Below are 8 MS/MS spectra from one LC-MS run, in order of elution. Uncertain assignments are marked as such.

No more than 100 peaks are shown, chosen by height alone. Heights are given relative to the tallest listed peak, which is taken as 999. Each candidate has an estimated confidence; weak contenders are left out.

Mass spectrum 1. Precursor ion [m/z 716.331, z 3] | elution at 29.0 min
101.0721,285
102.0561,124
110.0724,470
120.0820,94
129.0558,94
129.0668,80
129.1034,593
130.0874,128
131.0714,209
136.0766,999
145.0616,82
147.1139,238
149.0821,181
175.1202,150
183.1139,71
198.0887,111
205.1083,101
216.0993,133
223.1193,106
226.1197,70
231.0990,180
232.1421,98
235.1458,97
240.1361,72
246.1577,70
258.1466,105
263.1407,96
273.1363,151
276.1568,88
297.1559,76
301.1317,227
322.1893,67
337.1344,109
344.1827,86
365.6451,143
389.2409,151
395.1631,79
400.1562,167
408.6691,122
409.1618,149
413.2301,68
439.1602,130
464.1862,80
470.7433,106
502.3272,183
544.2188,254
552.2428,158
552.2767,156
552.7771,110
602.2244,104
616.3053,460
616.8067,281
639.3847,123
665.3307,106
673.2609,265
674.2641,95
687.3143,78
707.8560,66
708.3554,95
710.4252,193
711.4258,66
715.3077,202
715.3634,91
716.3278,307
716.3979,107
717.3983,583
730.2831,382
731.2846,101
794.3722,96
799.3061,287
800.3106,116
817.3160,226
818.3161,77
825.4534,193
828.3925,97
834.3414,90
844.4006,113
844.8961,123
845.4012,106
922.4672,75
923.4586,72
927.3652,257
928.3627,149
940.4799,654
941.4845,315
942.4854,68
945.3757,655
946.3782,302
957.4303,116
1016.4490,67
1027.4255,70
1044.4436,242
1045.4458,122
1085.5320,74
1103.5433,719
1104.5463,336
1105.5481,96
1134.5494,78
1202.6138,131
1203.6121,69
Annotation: 147.11 y1 +K, 276.16 y2 +E, 389.24 y3 +L, 502.33 y4 +I, 639.38 y5 +H, 710.43 y6 +A, 825.45 y7 +D, 413.23 y7++, 940.48 y8 +N(deam), 470.74 y8++, 1103.54 y9 +Y, 552.28 y9++, 1202.61 y10 +V, 301.13 b2 +HY, 544.22 b4 +NE, 673.26 b5 +E, 337.13 b5++, 730.28 b6 +G, 365.65 b6++, 817.32 b7 +S, 409.16 b7++, 945.38 b8 +Q, 1044.44 b9 +V, 129.10 y1-H2O, 130.09 y1-NH3, 258.15 y2-H2O, 922.47 y8-H2O, 923.46 y8-NH3, 1085.53 y9-H2O, 799.31 b7-H2O, 400.16 b7-H2O++, 927.37 b8-H2O, 464.19 b8-H2O++, 1027.43 b9-NH3, 273.14 a2, 1016.45 a9, 716.33 precursor+++, 145.06 internal GS, 198.09 internal SQ-H2O, 216.10 internal SQ, 235.15 internal VY-CO, 263.14 internal VY, 322.19 internal AHI, 439.16 internal N(deam)DAH, 101.07 immonium Q, 102.06 immonium E, 110.07 immonium H, 136.08 immonium Y, 552.78 y9++ 13C, 674.26 b5 13C, 711.43 y6 13C, 731.28 b6 13C, 800.31 b7-H2O 13C, 818.32 b7 13C, 928.36 b8-H2O 13C, 941.48 y8 13C, 942.49 y8 13C2, 946.38 b8 13C, 1045.45 b9 13C, 1104.55 y9 13C, 1105.55 y9 13C2, 1203.61 y10 13C
Best candidate: HYNEEGSQVYN(deam)DAHILEK - very high
Mods: deamidation on N11
Backbone bonds with an ion: 15 of 17

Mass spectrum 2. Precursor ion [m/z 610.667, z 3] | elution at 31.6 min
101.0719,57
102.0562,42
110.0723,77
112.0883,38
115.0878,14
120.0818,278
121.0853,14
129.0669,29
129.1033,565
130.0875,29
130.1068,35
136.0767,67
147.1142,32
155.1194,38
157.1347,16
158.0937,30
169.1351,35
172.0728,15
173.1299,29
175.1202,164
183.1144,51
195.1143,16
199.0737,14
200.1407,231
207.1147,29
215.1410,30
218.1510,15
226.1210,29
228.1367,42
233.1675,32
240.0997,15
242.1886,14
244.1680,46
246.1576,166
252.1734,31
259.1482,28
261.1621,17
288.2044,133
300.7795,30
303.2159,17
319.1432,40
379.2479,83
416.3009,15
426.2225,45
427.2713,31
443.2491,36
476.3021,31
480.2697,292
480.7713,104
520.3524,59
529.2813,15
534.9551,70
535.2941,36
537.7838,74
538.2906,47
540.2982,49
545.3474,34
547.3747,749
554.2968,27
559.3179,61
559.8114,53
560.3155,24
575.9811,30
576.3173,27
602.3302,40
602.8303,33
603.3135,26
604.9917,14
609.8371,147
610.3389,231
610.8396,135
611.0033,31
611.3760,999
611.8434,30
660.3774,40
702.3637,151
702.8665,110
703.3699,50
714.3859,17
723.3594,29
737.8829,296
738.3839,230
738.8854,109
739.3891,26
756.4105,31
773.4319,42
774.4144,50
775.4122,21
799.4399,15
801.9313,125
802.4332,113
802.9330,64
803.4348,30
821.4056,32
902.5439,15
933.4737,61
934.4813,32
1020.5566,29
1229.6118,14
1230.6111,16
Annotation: 175.12 y1 +R, 246.16 y2 +A, 603.31 y5 +EVE, 480.27 y8++ +SLR, 537.78 y9++ +N(deam), 702.36 y12++ +SLE, 737.88 y13++ +A, 801.93 y14++ +K, 534.96 y14+++, 228.14 b2 +NL, 427.27 b4 +KA, 158.09 y1-NH3, 200.14 a2, 604.99 precursor-NH3+++, 102.06 immonium E, 112.09 immonium R-NH3, 480.77 y8++ 13C, 535.29 y14+++ 13C, 538.29 y9++ 13C, 702.87 y12++ 13C, 703.37 y12++ 13C2, 738.38 y13++ 13C, 738.89 y13++ 13C2, 739.39 y13++ 13C3, 802.43 y14++ 13C, 802.93 y14++ 13C2, 803.43 y14++ 13C3
Best candidate: NLKASLEN(deam)SLREVEAR - very high
Mods: deamidation on N8
Backbone bonds with an ion: 8 of 15

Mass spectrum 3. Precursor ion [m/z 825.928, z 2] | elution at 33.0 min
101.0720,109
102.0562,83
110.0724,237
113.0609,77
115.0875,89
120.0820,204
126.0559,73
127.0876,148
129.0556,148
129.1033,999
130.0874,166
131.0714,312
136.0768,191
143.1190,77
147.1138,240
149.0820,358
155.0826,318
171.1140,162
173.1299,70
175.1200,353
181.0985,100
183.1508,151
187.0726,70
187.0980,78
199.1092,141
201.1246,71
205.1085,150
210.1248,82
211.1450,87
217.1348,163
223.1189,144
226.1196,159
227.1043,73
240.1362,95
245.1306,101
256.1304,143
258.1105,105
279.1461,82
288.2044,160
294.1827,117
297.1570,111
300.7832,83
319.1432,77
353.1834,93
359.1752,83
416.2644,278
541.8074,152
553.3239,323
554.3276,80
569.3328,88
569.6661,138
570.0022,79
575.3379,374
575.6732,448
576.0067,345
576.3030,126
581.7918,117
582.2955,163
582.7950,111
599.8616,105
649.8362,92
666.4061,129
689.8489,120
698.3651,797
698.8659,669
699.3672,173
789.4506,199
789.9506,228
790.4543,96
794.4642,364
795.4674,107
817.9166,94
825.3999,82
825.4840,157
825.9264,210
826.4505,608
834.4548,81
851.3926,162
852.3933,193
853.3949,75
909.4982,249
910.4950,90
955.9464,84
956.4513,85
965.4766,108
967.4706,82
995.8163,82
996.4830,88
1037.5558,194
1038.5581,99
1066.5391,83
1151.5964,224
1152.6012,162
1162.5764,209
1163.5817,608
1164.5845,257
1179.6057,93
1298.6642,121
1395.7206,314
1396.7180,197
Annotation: 175.12 y1 +R, 288.20 y2 +L, 416.26 y3 +Q, 553.32 y4 +H, 666.41 y5 +L, 794.46 y6 +Q, 909.50 y7 +N(deam), 1037.56 y8 +Q, 1151.60 y9 +N, 576.30 y9++, 1298.66 y10 +F, 649.84 y10++, 1395.72 y11 +P, 698.37 y11++, 155.08 b2 +GP, 256.13 b3 +T, 353.18 b4 +P, 689.85 y11-NH3++, 127.09 a2, 825.93 precursor++, 359.18 internal PFN, 101.07 immonium Q, 110.07 immonium H, 120.08 immonium F, 554.33 y4 13C, 698.87 y11++ 13C, 699.37 y11++ 13C2, 795.47 y6 13C, 910.50 y7 13C, 1038.56 y8 13C, 1152.60 y9 13C, 1396.72 y11 13C
Best candidate: GPTPFNQN(deam)QLHQLR - very high
Mods: deamidation on N8
Backbone bonds with an ion: 12 of 13

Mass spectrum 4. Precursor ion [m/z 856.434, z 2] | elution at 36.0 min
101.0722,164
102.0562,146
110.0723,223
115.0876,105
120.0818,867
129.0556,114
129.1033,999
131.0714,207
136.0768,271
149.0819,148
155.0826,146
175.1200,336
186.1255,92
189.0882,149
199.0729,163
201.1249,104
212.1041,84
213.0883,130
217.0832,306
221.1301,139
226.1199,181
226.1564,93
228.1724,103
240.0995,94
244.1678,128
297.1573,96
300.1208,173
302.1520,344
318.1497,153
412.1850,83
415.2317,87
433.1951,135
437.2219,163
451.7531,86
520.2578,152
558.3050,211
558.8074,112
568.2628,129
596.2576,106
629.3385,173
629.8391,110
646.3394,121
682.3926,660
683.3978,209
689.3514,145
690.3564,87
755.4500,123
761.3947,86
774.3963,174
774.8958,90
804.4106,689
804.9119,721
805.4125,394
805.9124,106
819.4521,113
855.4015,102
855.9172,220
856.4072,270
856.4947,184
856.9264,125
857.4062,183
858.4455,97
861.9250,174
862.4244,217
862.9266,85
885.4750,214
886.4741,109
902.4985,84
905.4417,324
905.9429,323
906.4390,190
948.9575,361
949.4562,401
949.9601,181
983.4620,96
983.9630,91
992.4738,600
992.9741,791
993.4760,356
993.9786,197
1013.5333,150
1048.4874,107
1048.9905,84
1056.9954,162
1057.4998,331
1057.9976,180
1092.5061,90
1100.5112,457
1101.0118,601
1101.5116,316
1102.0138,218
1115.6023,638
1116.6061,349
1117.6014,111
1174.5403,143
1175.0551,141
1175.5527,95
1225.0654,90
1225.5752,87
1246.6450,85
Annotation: 244.17 y2 +PK, 415.23 y5 +GGG, 682.39 y8 +PGL, 819.45 y9 +H, 1115.60 y12 +PQA, 558.31 y12++, 1246.65 y13 +M, 774.40 y16++ +PGF, 318.15 b3 +YPG, 596.26 b5 +FM, 129.10 y1-H2O, 226.16 y2-H2O, 568.26 a5, 212.10 internal GGP, 297.16 internal PQA, 302.15 internal PGF, 433.20 internal PGFM, 101.07 immonium Q, 110.07 immonium H, 120.08 immonium F, 136.08 immonium Y, 558.81 y12++ 13C, 683.40 y8 13C, 774.90 y16++ 13C, 1116.61 y12 13C, 1117.60 y12 13C2
Best candidate: YPGFMPQAHPGLGGGPK with an M+1 precursor - very high
Mods: none
Backbone bonds with an ion: 8 of 16

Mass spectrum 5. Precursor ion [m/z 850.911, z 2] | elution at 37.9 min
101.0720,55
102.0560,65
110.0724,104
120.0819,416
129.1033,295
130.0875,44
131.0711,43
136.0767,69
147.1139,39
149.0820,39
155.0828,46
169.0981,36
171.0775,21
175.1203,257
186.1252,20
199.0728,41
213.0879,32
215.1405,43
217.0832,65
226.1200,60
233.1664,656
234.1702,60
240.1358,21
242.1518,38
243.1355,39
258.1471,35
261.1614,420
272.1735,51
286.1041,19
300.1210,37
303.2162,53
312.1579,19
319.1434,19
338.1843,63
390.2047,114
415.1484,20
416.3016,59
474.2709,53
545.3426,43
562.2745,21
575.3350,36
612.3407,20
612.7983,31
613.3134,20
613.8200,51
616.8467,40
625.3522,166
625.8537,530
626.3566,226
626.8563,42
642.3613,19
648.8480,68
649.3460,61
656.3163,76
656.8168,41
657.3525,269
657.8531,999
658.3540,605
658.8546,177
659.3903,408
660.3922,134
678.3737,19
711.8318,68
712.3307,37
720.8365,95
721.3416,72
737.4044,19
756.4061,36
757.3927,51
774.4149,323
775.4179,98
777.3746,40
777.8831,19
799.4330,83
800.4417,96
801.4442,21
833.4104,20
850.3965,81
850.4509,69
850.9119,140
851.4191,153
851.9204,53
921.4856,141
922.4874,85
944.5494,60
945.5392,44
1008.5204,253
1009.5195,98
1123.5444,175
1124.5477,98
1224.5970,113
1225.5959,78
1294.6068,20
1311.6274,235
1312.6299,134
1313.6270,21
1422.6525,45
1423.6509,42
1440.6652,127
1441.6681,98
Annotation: 175.12 y1 +R, 303.22 y2 +K, 416.30 y3 +L, 545.34 y4 +E, 659.39 y5 +N, 774.41 y6 +N(deam), 921.49 y7 +F, 1008.52 y8 +S, 1123.54 y9 +D, 562.27 y9++, 1224.60 y10 +T, 612.80 y10++, 1311.63 y11 +S, 656.32 y11++, 1440.67 y12 +E, 720.84 y12++, 777.37 y13++ +L, 261.16 b2 +FL, 390.20 b3 +E, 642.36 y5-NH3, 756.41 y6-H2O, 757.39 y6-NH3, 1294.61 y11-NH3, 1422.65 y12-H2O, 711.83 y12-H2O++, 233.17 a2, 850.91 precursor++, 199.07 internal ES-H2O, 215.14 internal LE-CO, 217.08 internal ES, 243.14 internal LE, 102.06 immonium E, 120.08 immonium F, 234.17 a2 13C, 656.82 y11++ 13C, 660.39 y5 13C, 712.33 y12-H2O++ 13C, 721.34 y12++ 13C, 775.42 y6 13C, 777.88 y13++ 13C, 851.42 precursor++ 13C, 851.92 precursor++ 13C2, 922.49 y7 13C, 1009.52 y8 13C, 1124.55 y9 13C, 1225.60 y10 13C, 1312.63 y11 13C, 1313.63 y11 13C2, 1423.65 y12-H2O 13C, 1441.67 y12 13C
Best candidate: FLESTDSFN(deam)NELKR - very high
Mods: deamidation on N9
Backbone bonds with an ion: 13 of 13

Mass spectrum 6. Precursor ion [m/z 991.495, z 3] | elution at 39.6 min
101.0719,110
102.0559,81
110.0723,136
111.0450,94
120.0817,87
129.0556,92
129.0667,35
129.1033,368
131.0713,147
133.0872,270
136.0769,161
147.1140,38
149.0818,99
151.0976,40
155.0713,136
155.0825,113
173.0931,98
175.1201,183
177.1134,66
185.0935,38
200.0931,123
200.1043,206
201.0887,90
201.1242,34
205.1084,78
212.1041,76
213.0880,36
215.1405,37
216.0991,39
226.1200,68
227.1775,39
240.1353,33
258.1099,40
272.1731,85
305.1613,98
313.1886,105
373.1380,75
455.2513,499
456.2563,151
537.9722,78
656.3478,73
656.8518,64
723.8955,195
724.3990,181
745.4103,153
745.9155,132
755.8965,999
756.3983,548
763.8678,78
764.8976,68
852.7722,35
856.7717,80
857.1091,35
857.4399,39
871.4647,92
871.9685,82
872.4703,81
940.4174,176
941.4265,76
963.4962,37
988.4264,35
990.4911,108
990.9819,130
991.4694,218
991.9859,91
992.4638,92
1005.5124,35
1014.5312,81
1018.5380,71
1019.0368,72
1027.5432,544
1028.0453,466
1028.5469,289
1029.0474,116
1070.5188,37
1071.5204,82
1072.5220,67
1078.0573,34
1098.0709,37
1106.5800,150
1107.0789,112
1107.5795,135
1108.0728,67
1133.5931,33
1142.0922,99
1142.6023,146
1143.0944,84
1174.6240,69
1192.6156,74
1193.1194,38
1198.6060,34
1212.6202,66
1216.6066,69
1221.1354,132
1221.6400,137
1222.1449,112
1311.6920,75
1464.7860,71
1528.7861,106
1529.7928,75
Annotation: 147.11 y1 +K, 1174.62 y10, 871.46 y16++, 1027.54 y20++, 1078.06 y21++ +T, 1106.58 y22++ +G, 1142.09 y23++ +A, 1192.62 y24++ +T, 1221.14 y25++ +G, 201.09 b2 +AE, 258.11 b3 +G, 373.14 b4 +D, 129.10 y1-H2O, 1018.54 y20-H2O++, 1133.59 y23-NH3++, 1212.62 y25-NH3++, 173.09 a2, 102.06 immonium E, 871.97 y16++ 13C, 872.47 y16++ 13C2, 1019.04 y20-H2O++ 13C, 1028.05 y20++ 13C, 1028.55 y20++ 13C2, 1029.05 y20++ 13C3, 1107.08 y22++ 13C, 1107.58 y22++ 13C2, 1108.07 y22++ 13C3, 1142.60 y23++ 13C, 1143.09 y23++ 13C2, 1193.12 y24++ 13C, 1221.64 y25++ 13C, 1222.14 y25++ 13C2
Best candidate: AEGDSAGTAGTPGGTPAGDKVASWELRVEGK with an M+1 precursor - high
Mods: none
Backbone bonds with an ion: 12 of 30

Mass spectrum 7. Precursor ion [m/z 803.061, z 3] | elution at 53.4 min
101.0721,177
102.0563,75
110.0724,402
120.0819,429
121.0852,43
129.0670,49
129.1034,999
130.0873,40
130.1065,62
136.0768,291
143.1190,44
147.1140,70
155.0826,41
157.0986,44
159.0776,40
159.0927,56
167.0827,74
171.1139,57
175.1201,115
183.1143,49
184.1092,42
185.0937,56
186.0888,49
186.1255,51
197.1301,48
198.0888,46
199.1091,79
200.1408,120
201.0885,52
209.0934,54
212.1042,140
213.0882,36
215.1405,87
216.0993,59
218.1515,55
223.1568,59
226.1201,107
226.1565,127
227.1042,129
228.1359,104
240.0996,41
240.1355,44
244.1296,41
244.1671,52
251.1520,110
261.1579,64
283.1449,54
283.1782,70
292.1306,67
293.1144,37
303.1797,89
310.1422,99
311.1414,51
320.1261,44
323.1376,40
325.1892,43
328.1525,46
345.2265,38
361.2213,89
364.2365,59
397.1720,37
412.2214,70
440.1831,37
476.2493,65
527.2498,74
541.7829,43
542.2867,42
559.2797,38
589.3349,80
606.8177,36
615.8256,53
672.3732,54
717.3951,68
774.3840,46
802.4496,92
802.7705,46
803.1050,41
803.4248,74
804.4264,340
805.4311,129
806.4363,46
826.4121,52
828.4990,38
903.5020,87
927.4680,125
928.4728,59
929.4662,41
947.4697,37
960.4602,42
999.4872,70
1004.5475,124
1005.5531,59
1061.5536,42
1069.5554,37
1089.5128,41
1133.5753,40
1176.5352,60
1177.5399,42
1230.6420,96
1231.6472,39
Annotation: 175.12 y1 +R, 361.22 y3 +SV, 476.25 y4 +D, 589.33 y5 +L, 717.40 y6 +Q, 903.50 y8 +VS, 1004.55 y9 +T, 1133.58 y10 +E, 1230.64 y11 +P, 615.83 y11++, 774.38 b8, 960.46 b9 +W, 1089.51 b10 +E, 1176.54 b11 +S, 606.82 y11-H2O++, 212.10 internal GGP, 226.12 internal GPA, 283.14 internal GGPA, 310.14 internal PET-H2O, 328.15 internal PET, 101.07 immonium Q, 102.06 immonium E, 120.08 immonium F, 159.09 immonium W, 121.09 immonium F 13C, 1005.55 y9 13C, 1177.54 b11 13C, 1231.65 y11 13C
Best candidate: DGGPATKFWESPETVSQLDSVR with an M+1 precursor - very high
Mods: none
Backbone bonds with an ion: 12 of 21

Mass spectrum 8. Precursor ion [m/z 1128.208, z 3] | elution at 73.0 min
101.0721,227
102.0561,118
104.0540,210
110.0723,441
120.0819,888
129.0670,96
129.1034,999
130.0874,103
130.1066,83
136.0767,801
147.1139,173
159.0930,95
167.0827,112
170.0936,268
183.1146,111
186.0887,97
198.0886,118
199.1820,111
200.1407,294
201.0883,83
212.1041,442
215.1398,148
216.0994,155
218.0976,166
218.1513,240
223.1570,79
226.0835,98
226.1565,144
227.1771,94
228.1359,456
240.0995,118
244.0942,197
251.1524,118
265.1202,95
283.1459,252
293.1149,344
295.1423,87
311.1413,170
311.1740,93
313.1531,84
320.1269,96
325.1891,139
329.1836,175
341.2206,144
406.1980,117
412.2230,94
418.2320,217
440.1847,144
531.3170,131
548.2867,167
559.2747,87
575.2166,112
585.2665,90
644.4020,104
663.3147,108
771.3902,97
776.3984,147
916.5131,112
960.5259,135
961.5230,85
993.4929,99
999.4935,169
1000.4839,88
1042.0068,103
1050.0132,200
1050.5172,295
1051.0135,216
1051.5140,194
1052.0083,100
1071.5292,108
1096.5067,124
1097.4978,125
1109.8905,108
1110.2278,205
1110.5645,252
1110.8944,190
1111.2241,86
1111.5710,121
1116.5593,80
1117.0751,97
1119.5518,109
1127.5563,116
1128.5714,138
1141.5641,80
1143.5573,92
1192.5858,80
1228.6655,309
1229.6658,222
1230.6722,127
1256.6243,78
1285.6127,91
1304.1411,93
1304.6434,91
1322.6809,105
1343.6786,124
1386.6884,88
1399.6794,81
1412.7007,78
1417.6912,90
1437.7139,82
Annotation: 147.11 y1 +K, 548.29 y4 +HTY, 663.31 y5 +D, 776.40 y6 +L, 960.53 y8 +AI, 1322.68 y11 +SFQ, 1437.71 y12 +D, 1304.14 y22++, 244.09 b2 +EN, 575.22 b5 +MEA, 129.10 y1-H2O, 130.09 y1-NH3, 226.08 b2-H2O, 102.06 a1, 216.10 a2, 101.07 immonium Q, 104.05 immonium M, 110.07 immonium H, 120.08 immonium F, 136.08 immonium Y, 159.09 immonium W, 130.11 y1-H2O 13C, 961.52 y8 13C, 1304.64 y22++ 13C
Best candidate: ENMEAISPLKNGMVEDWDSFQAILDHTYK with an M+1 precursor - moderate; or ENMEAISPLKN(deam)GMVEDWDSFQAILDHTYK - very low

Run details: Origin (species): Homo sapiens. Experimental condition: treatment: BRG1 immunoprecipitation; extract: chromatin-bound proteins (RIME); method: Q Exactive HF, data-dependent MS2, label-free. Protease for the digest: trypsin. Acquired with HCD fragmentation.